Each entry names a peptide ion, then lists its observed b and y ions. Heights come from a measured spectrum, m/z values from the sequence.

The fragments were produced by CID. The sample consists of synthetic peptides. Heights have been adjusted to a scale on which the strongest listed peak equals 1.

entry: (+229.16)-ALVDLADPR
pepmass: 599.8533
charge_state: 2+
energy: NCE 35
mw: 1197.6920
| m/z | relative abundance | Ion |
| ---: | ---: | ---: |
| 175.1190 | 0.02 | y1+ |
| 272.1717 | 0.66 | y2+ |
| 513.3598 | 0.01 | b3+ |
| 571.3198 | 0.05 | y5+ |
| 628.3867 | 0.08 | b4+ |
| 741.4708 | 0.01 | b5+ |
| 812.5079 | 0.01 | b6+ |
| 927.5349 | 1.00 | b7+ |

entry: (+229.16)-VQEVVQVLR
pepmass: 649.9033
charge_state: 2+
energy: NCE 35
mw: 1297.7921
| m/z | relative abundance | Ion |
| ---: | ---: | ---: |
| 288.2030 | 0.04 | y2+ |
| 329.2386 | 0.45 | b1+ |
| 357.2371 | 0.01 | y6++ |
| 387.2714 | 0.09 | y3+ |
| 457.2972 | 0.29 | b2+ |
| 515.3300 | 0.17 | y4+ |
| 586.3398 | 0.62 | b3+ |
| 614.3984 | 0.19 | y5+ |
| 685.4082 | 0.62 | b4+ |
| 713.4669 | 0.49 | y6+ |
| 784.4766 | 0.45 | b5+ |
| 842.5094 | 0.31 | y7+ |
| 912.5352 | 0.59 | b6+ |
| 970.5680 | 1.00 | y8+ |
| 1011.6036 | 0.52 | b7+ |
| 1124.6876 | 0.44 | b8+ |

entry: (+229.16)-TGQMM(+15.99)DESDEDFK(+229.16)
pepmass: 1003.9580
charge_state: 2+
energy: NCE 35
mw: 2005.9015
| m/z | relative abundance | Ion |
| ---: | ---: | ---: |
| 331.2179 | 0.02 | b1+ |
| 376.2757 | 0.07 | y1+ |
| 516.2979 | 0.09 | b3+ |
| 523.3442 | 1.00 | y2+ |
| 638.3711 | 0.12 | y3+ |
| 647.3384 | 0.05 | b4+ |
| 767.4137 | 0.44 | y4+ |
| 794.3738 | 0.02 | b5+ |
| 882.4406 | 0.05 | y5+ |
| 909.4008 | 0.28 | b6+ |
| 969.4727 | 0.12 | y6+ |
| 1038.4434 | 0.07 | b7+ |
| 1098.5153 | 0.44 | y7+ |
| 1213.5422 | 0.07 | y8+ |
| 1240.5023 | 0.23 | b9+ |
| 1360.5776 | 0.02 | y9+ |
| 1369.5449 | 0.05 | b10+ |
| 1484.5719 | 0.35 | b11+ |
| 1491.6180 | 0.02 | y10+ |

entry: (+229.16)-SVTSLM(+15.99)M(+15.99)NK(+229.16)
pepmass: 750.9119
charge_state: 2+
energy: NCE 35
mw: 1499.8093
| m/z | relative abundance | Ion |
| ---: | ---: | ---: |
| 317.2022 | 0.60 | b1+ |
| 376.2757 | 0.49 | y1+ |
| 416.2707 | 0.95 | b2+ |
| 490.3187 | 0.55 | y2+ |
| 492.7564 | 0.02 | y6++ |
| 517.3184 | 0.85 | b3+ |
| 543.2803 | 0.04 | y7++ |
| 592.8145 | 0.18 | y8++ |
| 604.3503 | 0.60 | b4+ |
| 637.3541 | 0.47 | y3+ |
| 717.4344 | 1.00 | b5+ |
| 784.3895 | 0.40 | y4+ |
| 864.4698 | 0.31 | b6+ |
| 897.4735 | 0.29 | y5+ |
| 984.5056 | 0.62 | y6+ |
| 1011.5052 | 0.20 | b7+ |
| 1085.5532 | 0.82 | y7+ |
| 1125.5481 | 0.25 | b8+ |
| 1184.6217 | 0.29 | y8+ |

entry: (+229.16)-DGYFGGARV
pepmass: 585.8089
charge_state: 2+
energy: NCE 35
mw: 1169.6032
| m/z | relative abundance | Ion |
| ---: | ---: | ---: |
| 230.1373 | 0.10 | y5++ |
| 274.1874 | 0.02 | y2+ |
| 345.2245 | 0.56 | y3+ |
| 385.2032 | 0.06 | y7++ |
| 402.2459 | 0.08 | y4+ |
| 459.2674 | 0.08 | y5+ |
| 527.2694 | 1.00 | b8++ |
| 565.2819 | 0.28 | b3+ |
| 606.3358 | 0.12 | y6+ |
| 712.3503 | 0.30 | b4+ |
| 769.3992 | 0.24 | y7+ |
| 826.3933 | 0.91 | b6+ |
| 897.4304 | 0.23 | b7+ |

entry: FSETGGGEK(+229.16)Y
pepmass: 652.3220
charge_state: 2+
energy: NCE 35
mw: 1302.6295
| m/z | relative abundance | Ion |
| ---: | ---: | ---: |
| 235.1077 | 0.07 | b2+ |
| 364.1503 | 0.04 | b3+ |
| 420.2267 | 0.03 | y6++ |
| 465.1980 | 0.15 | b4+ |
| 470.7505 | 0.47 | y7++ |
| 522.2195 | 0.11 | b5+ |
| 535.2718 | 0.18 | y8++ |
| 539.3391 | 0.49 | y2+ |
| 561.7851 | 1.00 | b9++ |
| 579.2409 | 0.18 | b6+ |
| 636.2624 | 0.15 | b7+ |
| 668.3817 | 0.15 | y3+ |
| 725.4031 | 0.27 | y4+ |
| 765.3050 | 0.13 | b8+ |
| 782.4246 | 0.40 | y5+ |
| 839.4460 | 0.61 | y6+ |
| 940.4937 | 0.37 | y7+ |
| 1069.5364 | 0.04 | y8+ |

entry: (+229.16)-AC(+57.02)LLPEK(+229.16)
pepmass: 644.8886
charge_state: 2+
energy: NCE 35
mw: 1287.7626
| m/z | relative abundance | Ion |
| ---: | ---: | ---: |
| 301.2073 | 0.09 | b1+ |
| 376.2757 | 0.26 | y1+ |
| 461.2380 | 0.23 | b2+ |
| 505.3183 | 0.03 | y2+ |
| 574.3220 | 0.40 | b3+ |
| 602.3711 | 1.00 | y3+ |
| 687.4061 | 0.66 | b4+ |
| 715.4551 | 0.24 | y4+ |
| 828.5392 | 0.09 | y5+ |
| 913.5015 | 0.14 | b6+ |
| 988.5699 | 0.12 | y6+ |

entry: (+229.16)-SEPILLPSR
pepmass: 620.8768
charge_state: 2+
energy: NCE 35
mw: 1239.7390
| m/z | relative abundance | Ion |
| ---: | ---: | ---: |
| 175.1190 | 0.02 | y1+ |
| 317.2022 | 0.16 | b1+ |
| 359.2037 | 0.14 | y3+ |
| 446.2448 | 0.59 | b2+ |
| 472.2878 | 0.09 | y4+ |
| 543.2976 | 0.05 | b3+ |
| 585.3719 | 0.07 | y5+ |
| 656.3817 | 0.23 | b4+ |
| 698.4559 | 0.02 | y6+ |
| 769.4657 | 0.51 | b5+ |
| 795.5087 | 1.00 | y7+ |
| 882.5498 | 0.60 | b6+ |
| 924.5513 | 0.12 | y8+ |
| 1066.6345 | 0.08 | b8+ |

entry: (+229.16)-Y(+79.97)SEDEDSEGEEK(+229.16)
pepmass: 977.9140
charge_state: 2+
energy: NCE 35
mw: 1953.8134
| m/z | relative abundance | Ion |
| ---: | ---: | ---: |
| 376.2757 | 0.15 | y1+ |
| 473.1999 | 0.08 | b1+ |
| 505.3183 | 0.15 | y2+ |
| 560.2319 | 0.02 | b2+ |
| 634.3609 | 0.04 | y3+ |
| 689.2745 | 0.10 | b3+ |
| 691.3824 | 0.34 | y4+ |
| 741.8177 | 0.01 | y11++ |
| 804.3015 | 0.66 | b4+ |
| 820.4250 | 0.08 | y5+ |
| 907.4570 | 1.00 | y6+ |
| 933.3441 | 0.21 | b5+ |
| 1022.4839 | 0.15 | y7+ |
| 1048.3710 | 0.94 | b6+ |
| 1135.4030 | 0.03 | b7+ |
| 1151.5265 | 0.39 | y8+ |
| 1264.4456 | 0.14 | b8+ |
| 1266.5535 | 0.10 | y9+ |
| 1321.4670 | 0.04 | b9+ |
| 1395.5961 | 0.02 | y10+ |
| 1450.5096 | 0.11 | b10+ |
| 1482.6281 | 0.09 | y11+ |
| 1579.5522 | 0.10 | b11+ |

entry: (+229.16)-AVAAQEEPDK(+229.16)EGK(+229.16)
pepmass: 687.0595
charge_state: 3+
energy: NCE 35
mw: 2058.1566
| m/z | relative abundance | Ion |
| ---: | ---: | ---: |
| 301.2073 | 0.11 | b1+ |
| 376.2757 | 0.06 | y1+ |
| 400.2757 | 0.11 | b2+ |
| 433.2972 | 0.13 | y2+ |
| 460.3025 | 1.00 | y4++ |
| 471.3128 | 0.11 | b3+ |
| 517.8160 | 0.02 | y5++ |
| 542.3500 | 0.09 | b4+ |
| 562.3398 | 0.07 | y3+ |
| 566.3423 | 0.74 | y6++ |
| 630.8636 | 0.18 | y7++ |
| 670.4086 | 0.11 | b5+ |
| 695.3849 | 0.03 | y8++ |
| 749.4193 | 0.04 | b10++ |
| 759.4142 | 0.05 | y9++ |
| 794.9328 | 0.13 | y10++ |
| 799.4511 | 0.18 | b6+ |
| 813.9406 | 0.18 | b11++ |
| 830.4514 | 0.29 | y11++ |
| 842.4514 | 0.04 | b12++ |
| 879.9855 | 0.24 | y12++ |
| 919.5977 | 0.05 | y4+ |
| 928.4937 | 0.34 | b7+ |
| 1034.6246 | 0.01 | y5+ |
| 1131.6774 | 0.08 | y6+ |
| 1140.5735 | 0.31 | b9+ |
| 1260.7200 | 0.01 | y7+ |